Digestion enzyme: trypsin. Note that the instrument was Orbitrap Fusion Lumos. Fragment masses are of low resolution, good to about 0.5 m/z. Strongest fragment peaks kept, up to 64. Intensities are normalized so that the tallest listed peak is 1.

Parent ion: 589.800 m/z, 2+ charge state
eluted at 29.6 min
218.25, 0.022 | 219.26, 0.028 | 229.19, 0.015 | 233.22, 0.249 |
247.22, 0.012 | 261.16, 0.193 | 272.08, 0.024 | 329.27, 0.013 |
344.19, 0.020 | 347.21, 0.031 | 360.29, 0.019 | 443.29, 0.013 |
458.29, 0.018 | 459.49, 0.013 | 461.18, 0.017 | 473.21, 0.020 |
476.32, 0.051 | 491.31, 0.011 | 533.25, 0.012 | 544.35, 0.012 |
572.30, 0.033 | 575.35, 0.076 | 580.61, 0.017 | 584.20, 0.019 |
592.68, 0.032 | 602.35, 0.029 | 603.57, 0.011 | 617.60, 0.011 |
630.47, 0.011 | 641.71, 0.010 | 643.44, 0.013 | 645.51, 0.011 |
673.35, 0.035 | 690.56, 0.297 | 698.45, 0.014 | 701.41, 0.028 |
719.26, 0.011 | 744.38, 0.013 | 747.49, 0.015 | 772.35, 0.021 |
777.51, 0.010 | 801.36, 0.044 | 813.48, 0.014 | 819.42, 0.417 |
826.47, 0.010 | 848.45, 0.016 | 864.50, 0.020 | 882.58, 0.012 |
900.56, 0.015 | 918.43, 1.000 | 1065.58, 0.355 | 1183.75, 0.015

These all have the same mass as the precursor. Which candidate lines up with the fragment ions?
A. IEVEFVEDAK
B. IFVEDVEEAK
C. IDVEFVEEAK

B: IFVEDVEEAK. How many b and y ions does each candidate match? 3 for A, 12 for B and 7 for C.

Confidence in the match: 99%
Peak identities:
218.25: y2
347.21: y3
476.32: y4
575.35: y5
690.56: y6
819.42: y7
918.43: y8
1065.58: y9
261.16: b2
673.35: y6-NH3
801.36: y7-H2O
233.22: a2